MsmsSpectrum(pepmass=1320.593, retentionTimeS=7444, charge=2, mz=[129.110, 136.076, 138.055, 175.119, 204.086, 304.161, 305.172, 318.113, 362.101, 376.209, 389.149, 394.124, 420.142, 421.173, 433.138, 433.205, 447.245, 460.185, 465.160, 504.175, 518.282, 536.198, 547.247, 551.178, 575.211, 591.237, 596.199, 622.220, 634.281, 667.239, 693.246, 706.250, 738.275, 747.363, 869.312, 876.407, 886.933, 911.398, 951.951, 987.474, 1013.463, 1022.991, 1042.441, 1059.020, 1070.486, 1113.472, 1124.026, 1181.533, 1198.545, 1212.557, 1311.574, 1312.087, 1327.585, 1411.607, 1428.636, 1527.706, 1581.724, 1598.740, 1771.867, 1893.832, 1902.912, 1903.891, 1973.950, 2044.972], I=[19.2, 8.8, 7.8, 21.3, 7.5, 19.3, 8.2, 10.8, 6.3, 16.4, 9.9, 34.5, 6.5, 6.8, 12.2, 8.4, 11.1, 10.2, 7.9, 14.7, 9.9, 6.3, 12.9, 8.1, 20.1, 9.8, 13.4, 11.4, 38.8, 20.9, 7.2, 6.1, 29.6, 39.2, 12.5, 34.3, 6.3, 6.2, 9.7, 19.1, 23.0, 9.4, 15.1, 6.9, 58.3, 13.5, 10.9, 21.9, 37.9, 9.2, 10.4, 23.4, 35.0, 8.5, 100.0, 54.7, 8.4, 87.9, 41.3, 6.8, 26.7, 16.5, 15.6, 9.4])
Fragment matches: 136.076 imm Y, 175.119 y1, 304.161 y2, 318.113 int(DMA), 362.101 int(DDM), 389.149 int(DMAA), 394.124 b3, 433.138 int(DDMA), 433.205 y3, 547.247 y4, 596.199 b5, 634.281 y5, 667.239 b6, 738.275 b7, 747.363 y6, 869.312 b8, 951.951 y16 2+, 987.474 y17 2+, 1022.991 y18 2+, 1070.486 y9-NH3, 1124.026 y20 2+, 1181.533 y21 2+, 1311.574 b12, 1312.087 precursor-NH3 2+, 1771.867 y15, 1893.832 b17, 1902.912 y16, 1973.950 y17, 2044.972 y18
Assignment: YDDMAAAMKNVTELNEPLSNEER
P(correct): 0.80
Runners-up: YDDMAAAMKNVTELNPELSNEER (0.10)
These differ by one swap of neighbours.

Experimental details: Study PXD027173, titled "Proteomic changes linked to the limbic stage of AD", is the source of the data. The origin of the sample is Homo sapiens. Sample conditions: material: brain tissue, entorhinal cortex; clinical group: Alzheimer's disease (Braak stage III-IV); extract: NAS-d3 chemical acetylation, unenriched peptides (global proteome and acetylome). The enzyme used for digestion was trypsin. Tandem mass spectra were obtained on Q Exactive HF by means of HCD fragmentation.